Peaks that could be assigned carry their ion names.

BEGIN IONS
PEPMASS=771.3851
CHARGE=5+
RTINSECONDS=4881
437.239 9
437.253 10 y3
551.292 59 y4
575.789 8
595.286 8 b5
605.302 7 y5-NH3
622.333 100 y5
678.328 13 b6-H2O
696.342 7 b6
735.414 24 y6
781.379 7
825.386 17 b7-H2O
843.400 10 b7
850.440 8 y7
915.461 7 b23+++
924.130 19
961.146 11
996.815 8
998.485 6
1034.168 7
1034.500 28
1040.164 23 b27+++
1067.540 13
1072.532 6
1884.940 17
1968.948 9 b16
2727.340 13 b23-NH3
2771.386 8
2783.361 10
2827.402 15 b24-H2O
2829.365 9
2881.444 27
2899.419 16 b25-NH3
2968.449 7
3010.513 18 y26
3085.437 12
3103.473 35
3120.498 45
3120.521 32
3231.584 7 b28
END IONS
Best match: QHVETTFQISSLHW(diox)QNPEITHVVTASDIANYVR
Estimated confidence: very low
Measured neutral mass: 3851.889 Da

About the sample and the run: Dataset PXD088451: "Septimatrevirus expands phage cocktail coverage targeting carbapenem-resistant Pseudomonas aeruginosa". Protein cleavage by trypsin. Analysis was carried out on timsTOF HT.